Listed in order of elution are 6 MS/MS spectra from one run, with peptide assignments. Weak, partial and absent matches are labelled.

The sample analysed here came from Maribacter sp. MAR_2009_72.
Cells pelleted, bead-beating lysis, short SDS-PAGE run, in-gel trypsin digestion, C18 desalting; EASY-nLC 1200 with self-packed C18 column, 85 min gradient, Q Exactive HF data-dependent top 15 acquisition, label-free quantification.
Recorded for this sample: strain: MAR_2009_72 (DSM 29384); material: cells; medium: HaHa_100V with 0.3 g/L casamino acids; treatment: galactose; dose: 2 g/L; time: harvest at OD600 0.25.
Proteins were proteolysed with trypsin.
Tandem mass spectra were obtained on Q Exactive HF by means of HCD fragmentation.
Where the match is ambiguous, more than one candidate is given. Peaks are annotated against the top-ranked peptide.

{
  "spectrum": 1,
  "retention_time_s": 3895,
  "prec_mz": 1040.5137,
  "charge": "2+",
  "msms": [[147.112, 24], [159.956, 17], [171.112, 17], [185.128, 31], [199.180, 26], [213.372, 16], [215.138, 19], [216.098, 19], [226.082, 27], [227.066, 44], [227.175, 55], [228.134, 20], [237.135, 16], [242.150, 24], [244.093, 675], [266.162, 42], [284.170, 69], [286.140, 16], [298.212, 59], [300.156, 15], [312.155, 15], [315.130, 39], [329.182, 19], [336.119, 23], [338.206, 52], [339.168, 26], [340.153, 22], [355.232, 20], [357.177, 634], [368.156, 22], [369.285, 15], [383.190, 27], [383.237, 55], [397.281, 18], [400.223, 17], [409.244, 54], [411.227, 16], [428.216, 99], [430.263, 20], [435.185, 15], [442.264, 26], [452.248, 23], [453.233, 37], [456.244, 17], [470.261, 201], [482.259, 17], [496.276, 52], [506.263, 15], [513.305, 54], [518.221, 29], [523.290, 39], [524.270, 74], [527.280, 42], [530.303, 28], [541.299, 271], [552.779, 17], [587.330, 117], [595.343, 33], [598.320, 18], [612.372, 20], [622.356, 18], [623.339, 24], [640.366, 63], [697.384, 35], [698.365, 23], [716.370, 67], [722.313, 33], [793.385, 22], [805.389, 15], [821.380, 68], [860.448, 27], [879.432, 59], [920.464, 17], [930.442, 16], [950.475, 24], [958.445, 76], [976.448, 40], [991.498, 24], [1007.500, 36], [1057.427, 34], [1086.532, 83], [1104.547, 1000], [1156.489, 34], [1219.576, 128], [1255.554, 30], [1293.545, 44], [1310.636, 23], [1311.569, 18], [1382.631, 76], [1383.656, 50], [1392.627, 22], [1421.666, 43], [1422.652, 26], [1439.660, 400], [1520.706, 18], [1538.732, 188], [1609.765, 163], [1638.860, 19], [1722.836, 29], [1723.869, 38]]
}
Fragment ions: 147.112 -> y_1 +K, 284.170 -> y_2 +H, 383.237 -> y_3 +V, 530.303 -> y_4 +F, 587.330 -> y_5 +G, 716.370 -> y_6 +E, 879.432 -> y_7 +Y, 950.475 -> y_8 +A, 1007.500 -> y_9 +G, 1104.547 -> y_10 +P, 552.779 -> y_10²⁺, 1219.576 -> y_11 +D, 1382.631 -> y_12 +Y, 1439.660 -> y_13 +G, 1538.732 -> y_14 +V, 1609.765 -> y_15 +A, 805.389 -> y_15²⁺, 1722.836 -> y_16 +L, 244.093 -> b_2 +DQ, 357.177 -> b_3 +L, 470.261 -> b_4 +L, 541.299 -> b_5 +A, 640.366 -> b_6 +V, 697.384 -> b_7 +G, 860.448 -> b_8 +Y, 266.162 -> y_2-H2O, 698.365 -> y_6-H2O, 1086.532 -> y_10-H2O, 1421.666 -> y_13-H2O, 1422.652 -> y_13-NH3, 1520.706 -> y_14-H2O, 226.082 -> b_2-H2O, 227.066 -> b_2-NH3, 339.168 -> b_3-H2O, 340.153 -> b_3-NH3, 452.248 -> b_4-H2O, 453.233 -> b_4-NH3, 523.290 -> b_5-H2O, 524.270 -> b_5-NH3, 622.356 -> b_6-H2O, 623.339 -> b_6-NH3, 958.445 -> b_9-NH3, 216.098 -> a_2, 329.182 -> a_3, 442.264 -> a_4, 513.305 -> a_5, 612.372 -> a_6, 171.112 -> int. AV, 185.128 -> int. LA, 199.180 -> int. LL-CO, 227.175 -> int. LL, 228.134 -> int. AVG, 237.135 -> int. VH, 242.150 -> int. QL, 298.212 -> int. LLA, 336.119 -> int. GYD, 355.232 -> int. QLL, 397.281 -> int. LLAV, 435.185 -> int. VGYD, 518.221 -> int. PGAYE
ID: DQLLAVGYDPGAYEGFVHK at M+1, high
Intensity explained: 82%
Bonds covered: 17 of 18

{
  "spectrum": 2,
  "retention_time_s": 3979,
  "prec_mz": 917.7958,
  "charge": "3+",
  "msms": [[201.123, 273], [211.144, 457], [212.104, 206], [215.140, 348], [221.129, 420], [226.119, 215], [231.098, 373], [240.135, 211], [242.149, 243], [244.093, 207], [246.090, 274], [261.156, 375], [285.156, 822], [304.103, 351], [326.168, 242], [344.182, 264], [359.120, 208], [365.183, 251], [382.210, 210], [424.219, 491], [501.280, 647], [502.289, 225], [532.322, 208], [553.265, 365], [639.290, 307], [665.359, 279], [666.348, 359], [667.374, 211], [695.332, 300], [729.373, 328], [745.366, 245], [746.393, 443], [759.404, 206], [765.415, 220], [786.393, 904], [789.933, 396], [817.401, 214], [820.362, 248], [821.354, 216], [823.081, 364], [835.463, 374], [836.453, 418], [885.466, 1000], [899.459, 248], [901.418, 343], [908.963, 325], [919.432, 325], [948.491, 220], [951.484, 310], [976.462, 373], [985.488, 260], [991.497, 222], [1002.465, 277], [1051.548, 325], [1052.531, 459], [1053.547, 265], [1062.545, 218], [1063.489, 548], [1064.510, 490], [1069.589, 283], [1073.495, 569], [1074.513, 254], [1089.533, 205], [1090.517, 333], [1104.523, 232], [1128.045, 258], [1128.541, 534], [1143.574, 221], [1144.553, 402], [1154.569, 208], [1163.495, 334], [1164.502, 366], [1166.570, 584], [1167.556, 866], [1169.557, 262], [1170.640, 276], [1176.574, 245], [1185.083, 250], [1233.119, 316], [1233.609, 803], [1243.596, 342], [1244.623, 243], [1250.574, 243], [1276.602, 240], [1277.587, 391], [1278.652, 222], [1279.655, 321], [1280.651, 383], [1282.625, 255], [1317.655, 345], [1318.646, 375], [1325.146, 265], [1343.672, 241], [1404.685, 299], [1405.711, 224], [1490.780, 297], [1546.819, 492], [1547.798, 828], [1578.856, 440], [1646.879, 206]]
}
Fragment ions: 261.156 -> y_2 +NK, 424.219 -> y_3 +Y, 553.265 -> y_4 +Q(deam), 666.348 -> y_5 +L, 765.415 -> y_6 +V, 836.453 -> y_7 +A, 951.484 -> y_8 +D, 1052.531 -> y_9 +T, 1167.556 -> y_10 +D, 1280.651 -> y_11 +I, 1490.780 -> y_13 +PL, 1547.798 -> y_14 +G, 1646.879 -> y_15 +V, 1128.541 -> y_20²⁺, 1185.083 -> y_21²⁺ +L, 1233.609 -> y_22²⁺ +P, 285.156 -> b_3 +IGN, 382.210 -> b_4 +P, 1104.523 -> b_10, 1176.574 -> y_21-NH3²⁺, 365.183 -> b_4-NH3, 359.120 -> int. DEN
ID: IGNPLDENNHVGPLIDTDAVLQ(deam)YNK at M+1, fairly high
Intensity explained: 26%
Bonds covered: 16 of 24

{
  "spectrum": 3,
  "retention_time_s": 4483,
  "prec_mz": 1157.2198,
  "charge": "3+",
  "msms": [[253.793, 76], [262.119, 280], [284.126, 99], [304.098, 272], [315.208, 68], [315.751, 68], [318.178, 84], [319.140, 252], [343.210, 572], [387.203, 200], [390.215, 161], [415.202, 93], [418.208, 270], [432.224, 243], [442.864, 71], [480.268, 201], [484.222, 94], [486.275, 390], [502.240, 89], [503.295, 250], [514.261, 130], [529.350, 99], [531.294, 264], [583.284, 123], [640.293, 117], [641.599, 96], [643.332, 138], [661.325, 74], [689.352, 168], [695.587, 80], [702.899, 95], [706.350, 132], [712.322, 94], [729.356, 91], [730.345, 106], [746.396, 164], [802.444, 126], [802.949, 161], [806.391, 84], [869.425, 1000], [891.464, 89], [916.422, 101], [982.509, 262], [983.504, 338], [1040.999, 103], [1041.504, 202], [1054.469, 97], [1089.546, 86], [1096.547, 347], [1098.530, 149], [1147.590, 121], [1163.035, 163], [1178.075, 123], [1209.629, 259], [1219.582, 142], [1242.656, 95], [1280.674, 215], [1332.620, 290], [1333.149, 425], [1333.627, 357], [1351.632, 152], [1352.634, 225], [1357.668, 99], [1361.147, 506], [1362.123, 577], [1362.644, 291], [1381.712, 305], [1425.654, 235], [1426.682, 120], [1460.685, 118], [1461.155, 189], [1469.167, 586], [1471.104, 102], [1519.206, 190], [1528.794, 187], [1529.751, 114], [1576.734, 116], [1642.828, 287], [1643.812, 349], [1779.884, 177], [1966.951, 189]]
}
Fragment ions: 343.210 -> y_3 +PAR, 480.268 -> y_4 +H, 643.332 -> y_5 +Y, 869.425 -> y_7 +PE, 982.509 -> y_8 +L, 1096.547 -> y_9 +N, 1209.629 -> y_10 +L, 1280.674 -> y_11 +A, 1381.712 -> y_12 +T, 1528.794 -> y_13 +F, 1642.828 -> y_14 +N, 1779.884 -> y_15 +H, 983.504 -> y_16²⁺ +W, 1040.999 -> y_17²⁺ +D, 1098.530 -> y_18²⁺ +D, 1163.035 -> y_19²⁺ +E, 1219.582 -> y_20²⁺ +I, 1332.620 -> y_22²⁺ +PE, 1361.147 -> y_23²⁺ +G, 1425.654 -> y_24²⁺ +E, 1469.167 -> y_25²⁺ +S, 318.178 -> b_3 +IGF, 432.224 -> b_4 +N, 531.294 -> b_5 +V, 1352.634 -> y_23-NH3²⁺, 1460.685 -> y_25-NH3²⁺, 415.202 -> b_4-NH3, 514.261 -> b_5-NH3, 729.356 -> b_7-H2O, 730.345 -> b_7-NH3, 503.295 -> a_5, 262.119 -> int. FN, 284.126 -> int. EGP, 319.140 -> int. GFN, 418.208 -> int. GFNV, 1041.504 -> y_17²⁺ M+1
ID: IGFNVSEGPEIEDDWHNFTALNLPEYHPAR at M+2, high
Intensity explained: 56%
Bonds covered: 23 of 29

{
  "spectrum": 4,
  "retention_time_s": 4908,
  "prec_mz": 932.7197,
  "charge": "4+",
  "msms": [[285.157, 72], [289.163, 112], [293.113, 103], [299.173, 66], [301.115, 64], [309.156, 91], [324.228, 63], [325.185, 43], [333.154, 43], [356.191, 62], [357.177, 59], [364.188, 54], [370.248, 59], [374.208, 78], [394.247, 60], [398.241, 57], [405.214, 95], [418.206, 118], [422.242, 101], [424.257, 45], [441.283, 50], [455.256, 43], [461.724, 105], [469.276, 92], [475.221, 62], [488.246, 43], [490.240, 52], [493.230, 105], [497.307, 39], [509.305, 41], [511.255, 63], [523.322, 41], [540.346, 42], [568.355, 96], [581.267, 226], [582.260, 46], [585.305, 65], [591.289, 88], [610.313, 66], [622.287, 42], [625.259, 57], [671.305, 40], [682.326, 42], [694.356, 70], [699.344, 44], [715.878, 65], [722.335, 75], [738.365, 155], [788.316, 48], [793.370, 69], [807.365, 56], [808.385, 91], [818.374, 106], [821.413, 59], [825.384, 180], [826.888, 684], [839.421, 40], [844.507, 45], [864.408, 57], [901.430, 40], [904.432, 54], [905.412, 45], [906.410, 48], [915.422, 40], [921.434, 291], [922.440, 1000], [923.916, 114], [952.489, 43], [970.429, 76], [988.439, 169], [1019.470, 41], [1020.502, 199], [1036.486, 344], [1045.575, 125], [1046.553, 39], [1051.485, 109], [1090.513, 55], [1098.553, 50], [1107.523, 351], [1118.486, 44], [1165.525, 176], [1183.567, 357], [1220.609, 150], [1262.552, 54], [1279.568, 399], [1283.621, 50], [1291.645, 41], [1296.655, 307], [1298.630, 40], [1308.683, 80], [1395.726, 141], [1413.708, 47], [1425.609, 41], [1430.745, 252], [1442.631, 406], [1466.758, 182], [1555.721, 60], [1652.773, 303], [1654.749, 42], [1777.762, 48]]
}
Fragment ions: 490.240 -> y_3 +WER, 591.289 -> y_4 +T, 738.365 -> y_5 +F, 922.440 -> y_7 +PS, 461.724 -> y_7²⁺, 1036.486 -> y_8 +N, 1107.523 -> y_9 +A, 1220.609 -> y_10 +L, 1430.745 -> y_12 +PL, 715.878 -> y_12²⁺, 364.188 -> b_3 +SIY, 493.230 -> b_4 +E, 825.384 -> b_7 +FGQ, 988.439 -> b_8 +Y, 904.432 -> y_7-H2O, 905.412 -> y_7-NH3, 1019.470 -> y_8-NH3, 1413.708 -> y_12-NH3, 475.221 -> b_4-H2O, 622.287 -> b_5-H2O, 807.365 -> b_7-H2O, 970.429 -> b_8-H2O, 285.157 -> int. GQV, 299.173 -> int. LAN, 301.115 -> int. N(deam)GQ, 324.228 -> int. PLL, 333.154 -> int. FGQ, 356.191 -> int. QVQ, 357.177 -> int. LNE, 374.208 -> int. YPI, 511.255 -> int. PIN(deam)GQ, 906.410 -> y_7-NH3 M+1
ID: SIYEFGQYPIN(deam)GQVQTILNEPLLANPSFTWER at M+2, medium; alternatively SIYEFGQYPINGQVQTILN(deam)EPLLANPSFTWER at M+2, very low; alternatively SIYEFGQYPINGQVQTILNEPLLANPSFTWER at M+3, very low
The extra dalton could be deamidation or an isotope peak.

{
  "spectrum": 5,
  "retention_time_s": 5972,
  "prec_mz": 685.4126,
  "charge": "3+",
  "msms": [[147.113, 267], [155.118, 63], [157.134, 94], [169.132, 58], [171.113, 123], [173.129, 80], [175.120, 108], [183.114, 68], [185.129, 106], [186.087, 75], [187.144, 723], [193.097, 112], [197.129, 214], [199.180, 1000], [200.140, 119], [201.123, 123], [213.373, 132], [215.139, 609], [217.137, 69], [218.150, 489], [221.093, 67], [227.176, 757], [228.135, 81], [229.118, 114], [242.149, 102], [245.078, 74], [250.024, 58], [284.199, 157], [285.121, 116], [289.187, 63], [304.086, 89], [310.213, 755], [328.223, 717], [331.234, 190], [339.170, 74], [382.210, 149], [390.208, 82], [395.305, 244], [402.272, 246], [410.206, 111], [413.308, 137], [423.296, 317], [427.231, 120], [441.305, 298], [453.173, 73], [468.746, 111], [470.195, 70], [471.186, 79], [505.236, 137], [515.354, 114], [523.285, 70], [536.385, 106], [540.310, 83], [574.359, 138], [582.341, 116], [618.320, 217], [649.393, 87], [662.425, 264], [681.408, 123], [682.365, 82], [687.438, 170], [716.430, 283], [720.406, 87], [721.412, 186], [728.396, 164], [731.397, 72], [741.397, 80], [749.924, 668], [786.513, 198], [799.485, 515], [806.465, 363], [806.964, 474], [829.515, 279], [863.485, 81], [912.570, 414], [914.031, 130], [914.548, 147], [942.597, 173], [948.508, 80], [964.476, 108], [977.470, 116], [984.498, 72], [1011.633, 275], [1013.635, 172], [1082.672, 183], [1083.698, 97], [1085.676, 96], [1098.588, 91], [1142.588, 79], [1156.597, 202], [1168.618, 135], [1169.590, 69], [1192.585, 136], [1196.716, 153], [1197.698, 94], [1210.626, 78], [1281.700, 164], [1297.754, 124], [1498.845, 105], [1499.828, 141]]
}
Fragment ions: 147.113 -> y_1 +K, 218.150 -> y_2 +A, 331.234 -> y_3 +I, 402.272 -> y_4 +A, 515.354 -> y_5 +L, 662.425 -> y_6 +F, 799.485 -> y_7 +H, 912.570 -> y_8 +L, 1011.633 -> y_9 +V, 1082.672 -> y_10 +A, 1196.716 -> y_11 +N, 1297.754 -> y_12 +T, 721.412 -> y_14²⁺ +GS, 1498.845 -> y_15 +G, 749.924 -> y_15²⁺, 806.465 -> y_16²⁺ +L, 227.176 -> b_2 +LL, 328.223 -> b_3 +T, 441.305 -> b_4 +L, 200.140 -> y_2-H2O, 201.123 -> y_2-NH3, 310.213 -> b_3-H2O, 423.296 -> b_4-H2O, 536.385 -> b_5-H2O, 199.180 -> a_2, 157.134 -> int. LA-CO, 171.113 -> int. LG, 185.129 -> int. LA, 186.087 -> int. NA, 187.144 -> int. LT-CO, 197.129 -> int. LT-H2O, 215.139 -> int. LT, 228.135 -> int. LGG, 284.199 -> int. LLG, 806.964 -> y_16²⁺ M+1
ID: LLTLLGGSTNAVLHFLAIAK at M+2, high
Intensity explained: 60%
Bonds covered: 17 of 19

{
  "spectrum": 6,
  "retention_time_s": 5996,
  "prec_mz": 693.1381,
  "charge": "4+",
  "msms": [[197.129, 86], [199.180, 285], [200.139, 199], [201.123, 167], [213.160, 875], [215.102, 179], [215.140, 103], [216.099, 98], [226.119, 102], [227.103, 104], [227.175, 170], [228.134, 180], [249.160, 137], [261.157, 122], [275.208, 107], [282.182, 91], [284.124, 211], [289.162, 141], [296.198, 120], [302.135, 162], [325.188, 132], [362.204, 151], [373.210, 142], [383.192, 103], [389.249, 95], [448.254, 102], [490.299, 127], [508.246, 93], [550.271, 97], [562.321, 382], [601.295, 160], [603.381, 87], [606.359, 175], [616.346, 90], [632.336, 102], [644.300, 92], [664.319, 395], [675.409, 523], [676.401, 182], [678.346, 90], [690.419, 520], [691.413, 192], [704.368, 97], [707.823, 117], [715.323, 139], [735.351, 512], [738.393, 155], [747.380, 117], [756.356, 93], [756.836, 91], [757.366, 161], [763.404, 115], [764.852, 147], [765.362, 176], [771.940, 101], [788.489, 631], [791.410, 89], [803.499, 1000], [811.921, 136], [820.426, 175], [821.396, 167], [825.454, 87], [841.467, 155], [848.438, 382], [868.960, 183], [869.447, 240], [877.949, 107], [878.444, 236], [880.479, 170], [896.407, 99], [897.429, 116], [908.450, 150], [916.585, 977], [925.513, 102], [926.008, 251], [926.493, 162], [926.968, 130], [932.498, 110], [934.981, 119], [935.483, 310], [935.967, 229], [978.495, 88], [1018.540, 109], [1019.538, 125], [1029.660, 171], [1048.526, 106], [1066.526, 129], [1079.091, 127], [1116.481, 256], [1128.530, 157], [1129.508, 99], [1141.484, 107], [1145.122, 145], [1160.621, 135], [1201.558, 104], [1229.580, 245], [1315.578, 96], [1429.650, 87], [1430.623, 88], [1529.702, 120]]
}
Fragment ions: 275.208 -> y_2 +KK, 389.249 -> y_3 +N, 490.299 -> y_4 +T, 603.381 -> y_5 +L, 690.419 -> y_6 +S, 803.499 -> y_7 +I, 916.585 -> y_8 +I, 1029.660 -> y_9 +I, 825.454 -> y_15²⁺, 1079.091 -> y_20²⁺, 213.160 -> b_2 +VI, 284.124 -> int. VDS-H2O, 302.135 -> int. VDS
ID: VIVDSVGEAHISASFNNIIISLTNKK, fairly high
Intensity explained: 24%
Bonds covered: 11 of 25